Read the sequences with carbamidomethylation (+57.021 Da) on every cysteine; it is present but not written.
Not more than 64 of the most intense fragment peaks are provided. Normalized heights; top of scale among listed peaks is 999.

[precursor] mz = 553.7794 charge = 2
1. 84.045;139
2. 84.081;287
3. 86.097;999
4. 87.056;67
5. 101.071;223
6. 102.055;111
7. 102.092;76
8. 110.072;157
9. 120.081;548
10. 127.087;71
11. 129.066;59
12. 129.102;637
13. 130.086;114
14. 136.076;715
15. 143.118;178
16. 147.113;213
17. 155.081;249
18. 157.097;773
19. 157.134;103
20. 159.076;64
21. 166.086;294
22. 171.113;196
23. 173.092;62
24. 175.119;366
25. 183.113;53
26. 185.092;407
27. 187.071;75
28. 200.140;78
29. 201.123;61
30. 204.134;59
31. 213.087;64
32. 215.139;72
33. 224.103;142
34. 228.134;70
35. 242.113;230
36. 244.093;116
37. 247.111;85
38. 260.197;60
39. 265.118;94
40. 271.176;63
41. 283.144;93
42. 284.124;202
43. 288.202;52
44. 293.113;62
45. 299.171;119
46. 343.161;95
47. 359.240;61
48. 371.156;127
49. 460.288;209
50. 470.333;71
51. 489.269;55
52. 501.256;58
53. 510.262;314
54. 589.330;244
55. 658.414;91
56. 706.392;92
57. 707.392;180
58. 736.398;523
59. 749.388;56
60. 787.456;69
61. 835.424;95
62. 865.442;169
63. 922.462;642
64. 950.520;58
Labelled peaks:
m/z 175.119: y1
m/z 288.202: y2
m/z 359.240: y3
m/z 460.288: y4
m/z 589.330: y5
m/z 736.398: y6
m/z 865.442: y7
m/z 922.462: y8
m/z 510.262: y9++
m/z 185.092: b2
m/z 242.113: b3
m/z 371.156: b4
m/z 271.176: y2-NH3
m/z 501.256: y9-H2O++
m/z 224.103: b3-H2O
m/z 157.097: a2
m/z 343.161: a4
m/z 127.087: internal-PG-CO
m/z 155.081: internal-PG
m/z 159.076: internal-GE-CO
m/z 173.092: internal-TA
m/z 187.071: internal-GE
m/z 284.124: internal-PGE
m/z 84.045: Imm-E-H2O
m/z 86.097: Imm-L/I
m/z 102.055: Imm-E
m/z 120.081: Imm-F
Proposed peptide: SPGEFETALR (secure)
Formula: C48H75N13O17
Precursor error: +3.5 ppm
Share of listed intensity explained: 57%
Cleavages seen: 9 of 9
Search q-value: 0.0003
Measured neutral mass: 1105.544 Da

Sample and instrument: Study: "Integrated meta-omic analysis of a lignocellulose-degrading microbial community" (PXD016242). Sample conditions: organism: SEM1b microbial consortium (Ruminiclostridium thermocellum, Coprothermobacter proteolyticus, Methanothermobacter thermautotrophicus and others); material: cells from culture; medium: spruce cellulose medium; time: 23 h. The protease used was trypsin. Which instrument and fragmentation? Q Exactive and HCD.